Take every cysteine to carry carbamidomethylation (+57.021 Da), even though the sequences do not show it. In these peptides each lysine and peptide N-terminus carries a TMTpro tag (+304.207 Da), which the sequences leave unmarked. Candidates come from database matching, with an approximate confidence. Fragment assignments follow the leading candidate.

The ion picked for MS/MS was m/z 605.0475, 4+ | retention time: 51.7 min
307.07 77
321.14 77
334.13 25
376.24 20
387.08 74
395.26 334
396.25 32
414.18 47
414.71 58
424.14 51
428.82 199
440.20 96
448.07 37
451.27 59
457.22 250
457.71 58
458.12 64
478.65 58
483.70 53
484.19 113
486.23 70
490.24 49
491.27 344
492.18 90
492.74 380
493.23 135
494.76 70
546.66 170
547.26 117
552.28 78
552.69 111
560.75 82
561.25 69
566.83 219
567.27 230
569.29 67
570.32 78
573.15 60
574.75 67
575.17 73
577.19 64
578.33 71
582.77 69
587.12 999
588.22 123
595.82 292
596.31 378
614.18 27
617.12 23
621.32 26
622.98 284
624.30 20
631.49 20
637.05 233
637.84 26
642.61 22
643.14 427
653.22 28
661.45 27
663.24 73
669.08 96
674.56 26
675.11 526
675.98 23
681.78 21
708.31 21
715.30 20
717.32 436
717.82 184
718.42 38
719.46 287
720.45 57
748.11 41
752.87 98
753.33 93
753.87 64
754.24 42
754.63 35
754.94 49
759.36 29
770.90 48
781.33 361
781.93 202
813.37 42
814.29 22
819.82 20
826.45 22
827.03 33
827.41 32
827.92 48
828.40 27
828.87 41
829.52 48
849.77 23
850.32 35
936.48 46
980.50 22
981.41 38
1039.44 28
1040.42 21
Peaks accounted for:
395.26	y3+
936.48	y8+
546.66	y9++
669.08	y11++
717.32	y12++
752.87	y13++
781.33	y14++
567.27	y15+++
643.14	y17+++
376.24	b1+
491.27	b2+
719.46	b4+
428.82	b5++
457.22	b6++
492.74	b7++
560.75	b13+++
675.11	b16+++
637.05	b15+++ or y17-H2O+++
396.25	y3+ isotope
492.18	b2+ isotope
720.45	b4+ isotope
Call: ADLDHGAPEDRPTDLDYGR
Confidence in the match: 99%
Mods: only the fixed ones
Intensity explained: 43%
Source protein: Mannosylglycerate hydrolase MGH1-like glycoside hydrolase domain-containing protein (KY5_2556c, A0A291Q814)
Residues: 213-231
Taxon: Streptomyces formicae
Measured neutral mass: 2416.161 Da
Residues whose order the peaks leave open: L3-D4, E9-D10, P12-T13, D14-D16, Y17-R19

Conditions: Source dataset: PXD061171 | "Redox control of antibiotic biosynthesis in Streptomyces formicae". Organism: Streptomyces formicae. The sample: material: whole-cell biomass; medium: SFM agar; time: 5 days growth. Peptides were produced with trypsin as the protease. Acquisition details: instrument Orbitrap Eclipse, fragmentation CID. The fragment scans are low resolution (about ±0.5 m/z).